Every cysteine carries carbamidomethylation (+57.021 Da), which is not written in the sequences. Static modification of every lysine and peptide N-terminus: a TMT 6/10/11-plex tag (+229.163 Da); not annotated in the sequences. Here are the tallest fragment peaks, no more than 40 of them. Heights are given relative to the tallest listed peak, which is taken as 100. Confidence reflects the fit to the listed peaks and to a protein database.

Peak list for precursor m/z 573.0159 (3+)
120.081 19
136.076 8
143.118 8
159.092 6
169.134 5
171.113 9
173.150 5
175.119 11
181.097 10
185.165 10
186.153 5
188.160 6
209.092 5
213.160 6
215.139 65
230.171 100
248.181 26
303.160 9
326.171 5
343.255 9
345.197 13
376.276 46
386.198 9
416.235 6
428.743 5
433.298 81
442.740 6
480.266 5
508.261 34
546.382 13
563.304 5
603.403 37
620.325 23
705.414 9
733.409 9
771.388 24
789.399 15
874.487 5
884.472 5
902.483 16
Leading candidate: DYPPSIVLGIGK, very strong, 99%
Mods: only the fixed ones; Precursor error: +1.8 ppm; Cleavages seen: 8 of 11; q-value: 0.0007; Source protein: Uncharacterized protein (EMIHUDRAFT_465301, R1BKA6); Protein positions: 57-68; Precursor neutral mass: 1716.026 Da
Explained peaks:
intact tag: 230.171
y2: 433.298
y1: 376.276
y4: 603.403
b2: 508.261
b5-H2O: 771.388
b6: 902.483
b5: 789.399
y3: 546.382
b1: 345.197
internal-IV-CO: 185.165
internal-LG: 171.113
Imm-Y: 136.076
internal-LG-CO: 143.118
internal-IV: 213.160
b6-H2O: 884.472
a2: 480.266
a6: 874.487

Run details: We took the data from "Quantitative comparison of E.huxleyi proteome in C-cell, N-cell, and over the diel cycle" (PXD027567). Sample: Emiliania huxleyi. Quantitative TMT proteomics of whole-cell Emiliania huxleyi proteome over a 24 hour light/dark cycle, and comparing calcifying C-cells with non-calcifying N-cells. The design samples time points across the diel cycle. The enzyme used for digestion was trypsin. Fragmentation was carried out by HCD, with Q Exactive HF as the instrument.